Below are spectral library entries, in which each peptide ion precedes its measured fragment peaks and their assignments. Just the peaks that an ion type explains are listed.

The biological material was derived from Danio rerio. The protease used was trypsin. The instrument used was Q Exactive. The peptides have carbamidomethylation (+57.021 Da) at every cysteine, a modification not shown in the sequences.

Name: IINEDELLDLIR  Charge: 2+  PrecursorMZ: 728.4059
102.055	8	Imm-E
175.118	25	y1
199.180	100	a2
201.123	12	LD-CO internal
215.139	7	EL-CO internal
216.098	6	NE-CO internal
227.175	75	b2
228.134	8	IN internal
229.118	7	LD internal
243.133	5	EL internal
244.092	17	NE internal
288.202	9	y2
341.216	5	b3
357.176	7	INE internal
359.119	5	NED internal
401.286	24	y3
516.312	15	y4
629.396	20	y5
742.480	20	y6
871.524	22	y7
986.548	34	y8
1115.589	23	y9
1212.596	10	y10-NH3
1229.634	59	y10
1342.717	5	y11
Assignment confidence: near certain, 99%

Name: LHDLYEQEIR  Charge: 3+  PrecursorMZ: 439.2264
101.071	10	Imm-Q
102.055	32	Imm-E
110.071	21	Imm-H
136.075	100	Imm-Y
158.092	10	y1-NH3
175.119	49	y1
251.150	21	b2
253.092	10	HD internal
264.150	6	y4-H2O++
271.177	9	y2-NH3
288.202	50	y2
348.165	9	b3-H2O
366.176	59	b3
399.233	8	y3-H2O
417.245	24	y3
451.266	10	a4
479.260	28	b4
527.296	6	y4-H2O
528.277	19	y4-NH3
545.304	28	y4
614.325	7	a5
642.319	16	b5
656.333	12	y5-H2O
674.350	16	y5
Assignment confidence: near certain, 99%

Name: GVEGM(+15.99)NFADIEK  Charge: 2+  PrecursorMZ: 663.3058
102.055	16	Imm-E
120.080	5	Imm-F
129.102	100	a2
130.086	10	y1-NH3
147.112	18	y1
157.097	26	b2
169.060	2	EG-H2O internal
187.070	4	EG internal
201.123	5	VE-CO internal
205.064	2	GM(+15.99) internal
211.107	4	VE-H2O internal
229.118	3	VE internal
243.133	4	IE internal
258.144	14	a3
262.085	2	M(+15.99)N internal
276.155	12	y2
286.139	3	b3
319.107	2	GM(+15.99)N internal
334.140	3	FAD internal
389.238	14	y3
448.180	4	NFAD internal
466.177	2	GM(+15.99)NF internal
504.265	17	y4
575.302	24	y5
722.368	15	y6
819.383	4	y7-NH3
836.411	18	y7
919.450	4	y8-CH4SO
976.470	16	y9-CH4SO
983.438	3	y8
1040.468	13	y9
1105.513	7	y10-CH4SO
Assignment confidence: near certain, 99%

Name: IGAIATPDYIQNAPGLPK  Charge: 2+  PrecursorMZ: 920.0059
129.102	22	y1-H2O
130.085	7	y1-NH3
136.076	19	Imm-Y
147.111	15	y1
157.132	11	AI-CO internal
171.113	25	b2
185.127	13	AI internal
211.142	7	LP internal
213.086	8	PD internal
226.153	10	y2-H2O
242.150	86	b3
244.165	49	y2
268.164	23	PGL internal
313.186	39	GAIA internal
327.238	26	a4
355.228	8	b4
509.309	16	b6-H2O
511.324	63	y5
582.350	13	y6
617.288	8	PDYIQ internal
656.844	8	y12++
657.344	12	y12++ 13C
696.392	11	y7
707.368	7	y13++
734.372	8	y14-NH3++
824.465	17	y8
1215.616	9	y11
1312.689	100	y12
1413.742	22	y13
1484.786	18	y14
Assignment confidence: near certain, 99%

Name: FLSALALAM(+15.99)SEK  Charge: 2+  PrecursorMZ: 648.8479
102.055	4	Imm-E
120.081	100	Imm-F
129.102	7	y1-H2O
130.086	4	y1-NH3
131.081	4	SA-CO internal
147.112	9	y1
157.133	5	AL-CO internal
159.076	4	SA internal
185.128	8	AL internal
201.123	4	LS internal
233.164	94	a2
254.149	7	LSA-H2O internal
256.165	4	ALA internal
261.159	30	b2
272.159	12	LSA internal
298.211	2	LAL internal
330.180	13	b3-H2O
343.195	7	SALA internal
348.191	11	b3
363.187	11	y3
391.233	2	a4
401.217	9	b4-H2O
419.231	5	b4
446.222	9	y4-CH4SO
510.220	10	y4
517.260	13	y5-CH4SO
581.258	20	y5
630.344	12	y6-CH4SO
694.342	20	y6
701.381	24	y7-CH4SO
765.378	33	y7
814.465	13	y8-CH4SO
878.463	18	y8
885.503	8	y9-CH4SO
949.500	10	y9
972.533	33	y10-CH4SO
1036.531	33	y10
Assignment confidence: near certain, 99%